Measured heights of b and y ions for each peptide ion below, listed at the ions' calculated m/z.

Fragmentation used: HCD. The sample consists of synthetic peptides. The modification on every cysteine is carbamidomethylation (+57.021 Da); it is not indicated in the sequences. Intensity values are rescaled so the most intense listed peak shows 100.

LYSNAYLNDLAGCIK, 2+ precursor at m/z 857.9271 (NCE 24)
'147.113': 10 y1
'260.197': 9 y2
'277.155': 33 b2
'364.187': 11 b3
'420.228': 7 y3
'477.249': 33 y4
'478.230': 5 b4
'502.266': 1 y9(2+)
'548.286': 26 y5
'549.267': 35 b5
'583.797': 1 y10(2+)
'619.316': 2 y11(2+)
'661.370': 13 y6
'676.337': 3 y12(2+)
'712.330': 15 b6
'719.853': 28 y13(2+)
'776.397': 23 y7
'801.385': 8 y14(2+)
'825.414': 8 b7
'890.440': 75 y8
'939.457': 2 b8
'1003.524': 91 y9
'1054.484': 3 b9
'1166.587': 100 y10
'1167.568': 45 b10
'1237.625': 28 y11
'1238.605': 15 b11
'1295.627': 1 b12
'1351.667': 18 y12
'1438.699': 58 y13
'1455.657': 1 b13
'1568.741': 2 b14
'1601.763': 1 y14

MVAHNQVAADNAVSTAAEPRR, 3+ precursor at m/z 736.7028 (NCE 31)
'175.119': 24 y1
'214.640': 27 y3(2+)
'231.116': 12 b2
'428.273': 20 y3
'439.212': 13 b4
'444.238': 9 y8(2+)
'553.255': 10 b5
'586.313': 39 y11(2+)
'611.785': 7 b12(2+)
'643.826': 6 y12(2+)
'679.345': 12 y13(2+)
'681.314': 13 b6
'704.836': 6 b14(2+)
'714.863': 49 y14(2+)
'764.397': 38 y15(2+)
'780.382': 11 b7
'828.427': 38 y16(2+)
'851.419': 7 b8
'885.448': 100 y17(2+)
'887.469': 19 y8
'890.918': 8 b18(2+)
'953.978': 19 y18(2+)
'989.496': 37 y19(2+)
'1171.618': 6 y11

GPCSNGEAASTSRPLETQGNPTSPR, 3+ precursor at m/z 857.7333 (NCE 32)
'155.081': 24 b2
'175.119': 3 y1
'272.172': 5 y2
'315.112': 42 b3
'359.204': 3 y3
'402.144': 6 b4
'516.187': 7 b5
'557.304': 15 y5
'648.831': 3 y12(2+)
'726.881': 6 y13(2+)
'728.369': 8 y7
'770.397': 12 y14(2+)
'820.921': 9 y15(2+)
'856.427': 7 y8
'864.437': 47 y16(2+)
'899.956': 60 y17(2+)
'935.474': 91 y18(2+)
'957.475': 12 y9
'999.996': 26 y19(2+)
'1028.506': 100 y20(2+)
'1085.528': 62 y21(2+)
'1086.517': 46 y10
'1129.044': 99 y22(2+)
'1209.059': 48 y23(2+)
'1296.654': 17 y12